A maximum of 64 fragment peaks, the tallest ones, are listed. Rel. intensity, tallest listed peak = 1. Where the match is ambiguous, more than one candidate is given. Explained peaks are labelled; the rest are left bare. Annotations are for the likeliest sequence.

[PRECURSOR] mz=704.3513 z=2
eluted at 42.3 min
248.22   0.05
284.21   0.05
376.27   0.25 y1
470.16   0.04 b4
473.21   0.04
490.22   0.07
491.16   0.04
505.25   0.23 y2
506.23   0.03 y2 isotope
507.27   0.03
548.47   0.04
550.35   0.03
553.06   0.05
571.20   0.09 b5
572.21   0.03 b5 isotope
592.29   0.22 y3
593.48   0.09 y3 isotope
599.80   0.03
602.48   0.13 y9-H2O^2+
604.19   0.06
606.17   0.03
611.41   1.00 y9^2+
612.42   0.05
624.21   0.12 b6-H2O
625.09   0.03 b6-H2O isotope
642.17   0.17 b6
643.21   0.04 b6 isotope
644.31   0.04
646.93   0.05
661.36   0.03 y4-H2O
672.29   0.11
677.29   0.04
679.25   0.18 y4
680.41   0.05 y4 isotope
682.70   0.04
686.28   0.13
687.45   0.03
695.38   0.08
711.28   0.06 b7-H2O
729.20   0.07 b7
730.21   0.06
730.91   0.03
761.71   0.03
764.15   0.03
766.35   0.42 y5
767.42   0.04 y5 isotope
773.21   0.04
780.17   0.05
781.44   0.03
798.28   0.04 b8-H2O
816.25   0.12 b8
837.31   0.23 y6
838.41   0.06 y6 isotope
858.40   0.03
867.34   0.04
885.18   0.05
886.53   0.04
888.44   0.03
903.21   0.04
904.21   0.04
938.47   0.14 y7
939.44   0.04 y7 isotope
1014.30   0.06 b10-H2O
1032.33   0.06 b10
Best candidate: DAPWTASSSEK[+229.1629] 0.99
Chemical formula: C58[13C]4H95N14[15N]O22
Monoisotopic mass: 1406.6881 Da
Precursor mass error: -0.0 ppm
Explained intensity: 71%
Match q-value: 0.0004
Species: Homo sapiens
Observed mass: 1406.688 Da

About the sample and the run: Species sampled: Homo sapiens. Sample conditions: strain: HEK293T; material: cells; extract: streptavidin pull-down of biotinylated proteins; mixed conditions: BioID2 alone, BioID2-polyGP, -polyGA, -polyPA, -polyGR, -polyPR, pools. Cleaved with trypsin. Tandem mass spectra were obtained on Orbitrap Fusion Lumos by means of CID fragmentation. Fragment m/z values are accurate only to about 0.5.